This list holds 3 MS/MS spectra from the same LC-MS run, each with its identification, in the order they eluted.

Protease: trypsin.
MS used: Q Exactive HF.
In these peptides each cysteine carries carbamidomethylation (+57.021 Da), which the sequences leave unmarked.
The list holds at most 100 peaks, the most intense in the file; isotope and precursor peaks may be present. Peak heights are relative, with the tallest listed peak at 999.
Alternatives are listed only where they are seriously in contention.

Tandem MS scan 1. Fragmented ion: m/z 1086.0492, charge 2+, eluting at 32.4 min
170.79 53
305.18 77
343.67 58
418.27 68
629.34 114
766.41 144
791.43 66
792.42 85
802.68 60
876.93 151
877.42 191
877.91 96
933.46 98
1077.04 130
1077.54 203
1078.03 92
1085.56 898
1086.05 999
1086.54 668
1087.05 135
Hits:
1. MREIVHLQTGQCGNQIGTK via the M+1 peak (0.90)
Mods: only the fixed ones
Peak annotations:
305.18	y3
418.27	y4
877.42	y8
629.34	b5
766.41	b6
876.93	b15^2
933.46	b16^2
1077.04	parent-NH3^2
1077.54	parent-NH3^2 M+1

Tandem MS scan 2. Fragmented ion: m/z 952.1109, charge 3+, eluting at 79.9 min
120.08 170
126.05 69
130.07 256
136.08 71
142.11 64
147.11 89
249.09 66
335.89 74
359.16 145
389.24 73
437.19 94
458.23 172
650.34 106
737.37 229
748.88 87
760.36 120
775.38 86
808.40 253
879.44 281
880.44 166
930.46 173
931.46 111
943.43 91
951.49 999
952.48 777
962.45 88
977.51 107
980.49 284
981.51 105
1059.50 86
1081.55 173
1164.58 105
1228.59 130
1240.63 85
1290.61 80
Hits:
1. EKLCYVALDFEQEM[+15.9949]TTAASSSSLEK via the M+1 peak (0.90)
Mods: oxidation on M14
Peak annotations:
147.11	y1
389.24	y3
650.34	y6
737.37	y7
808.40	y8
879.44	y9
980.49	y10
1081.55	y11
1228.59	y12
977.51	b8
130.07	y2-NH3^2
1164.58	y12-CH4SO
775.38	b6-H2O
249.09	internal-M[+15.9949]T
437.19	internal-LCY
120.08	Imm-F
136.08	Imm-Y
880.44	y9 M+1

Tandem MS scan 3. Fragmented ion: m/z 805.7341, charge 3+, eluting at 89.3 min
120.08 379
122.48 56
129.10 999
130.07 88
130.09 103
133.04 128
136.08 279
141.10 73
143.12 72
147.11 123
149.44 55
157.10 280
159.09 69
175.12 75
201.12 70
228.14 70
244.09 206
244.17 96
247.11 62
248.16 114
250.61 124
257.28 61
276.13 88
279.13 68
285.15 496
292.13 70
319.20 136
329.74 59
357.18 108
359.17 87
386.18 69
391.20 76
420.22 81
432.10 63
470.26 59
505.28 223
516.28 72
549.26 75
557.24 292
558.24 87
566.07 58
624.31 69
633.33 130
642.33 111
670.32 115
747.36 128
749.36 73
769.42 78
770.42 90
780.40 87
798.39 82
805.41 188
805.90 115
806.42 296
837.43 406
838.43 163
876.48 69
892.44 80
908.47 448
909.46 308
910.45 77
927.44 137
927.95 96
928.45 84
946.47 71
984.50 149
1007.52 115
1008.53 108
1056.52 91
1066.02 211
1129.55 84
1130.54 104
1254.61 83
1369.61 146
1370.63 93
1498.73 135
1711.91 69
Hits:
1. GVQYLNEIKDSCVAGFQWATK via the M+1 peak (0.99)
Mods: only the fixed ones
Peak annotations:
147.11	y1
248.16	y2
319.20	y3
505.28	y4
633.33	y5
780.40	y6
837.43	y7
908.47	y8
1007.52	y9
1254.61	y11
1369.61	y12
749.36	y13^2
927.44	y16^2
1129.55	y19^2
157.10	b2
285.15	b3
624.31	b11^2
130.09	y1-NH3
1056.52	y18-H2O^2
946.47	b17-H2O^2
129.10	a2
228.14	internal-VQ
244.09	internal-NE
276.13	internal-FQ
292.13	internal-QY
357.18	internal-LNE
359.17	internal-WAT
386.18	internal-QWA
391.20	internal-VQY
470.26	internal-LNEI
120.08	Imm-F
133.04	Imm-C(cam)
136.08	Imm-Y
159.09	Imm-W
838.43	y7 M+1
1008.53	y9 M+1